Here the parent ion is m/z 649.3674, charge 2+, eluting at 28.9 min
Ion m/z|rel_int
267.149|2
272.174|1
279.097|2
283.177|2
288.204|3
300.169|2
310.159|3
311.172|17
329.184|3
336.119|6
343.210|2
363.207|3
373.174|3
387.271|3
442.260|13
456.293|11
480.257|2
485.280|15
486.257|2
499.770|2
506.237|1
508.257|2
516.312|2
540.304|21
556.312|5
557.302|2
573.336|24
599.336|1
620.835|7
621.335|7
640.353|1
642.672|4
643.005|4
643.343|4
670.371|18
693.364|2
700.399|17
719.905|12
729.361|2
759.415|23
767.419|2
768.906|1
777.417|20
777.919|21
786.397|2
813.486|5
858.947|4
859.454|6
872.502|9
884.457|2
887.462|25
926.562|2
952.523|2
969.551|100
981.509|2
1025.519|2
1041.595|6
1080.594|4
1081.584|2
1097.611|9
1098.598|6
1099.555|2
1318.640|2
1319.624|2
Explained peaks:
y_2+ 288.20
y_3+ 387.27
y_4+ 516.31
y_5+ 573.34
y_6+ 759.42
y_7+ 872.50
y_8+ 969.55
y_8++ 485.28
y_9+ 1097.61
b_3+ 329.18
y_5-NH3+ 556.31
y_8-NH3+ 952.52
y_9-NH3+ 1080.59
y_9-H2O++ 540.30
b_3-H2O+ 311.17
LW-CO internal 272.17
LW internal 300.17
Ranking: {"VTQPLWGEVLR": 0.99}
Modified residues: none | Molecular formula: C60H96N16O16 | Precursor error: +0.9 ppm | Bond coverage: 8 of 10 | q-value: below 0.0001 | Precursor neutral mass: 1296.720 Da | Residues the ladder does not order: V1-T2, L10-R11
Probable second peptide in the scan: TGVDLLPDTVLR, charge 2, m/z 649.87; its peaks: b_4+ 373.17, b_5+ 486.26, b_6+ 599.34, y_6+ 700.40, y_7+ 813.49, y_8+ 926.56, y_9+ 1041.60

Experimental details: The sample was sourced from Myxococcus xanthus. The protein sample was treated with trypsin for digestion. Fragmentation: HCD; instrument: Orbitrap Exploris 480.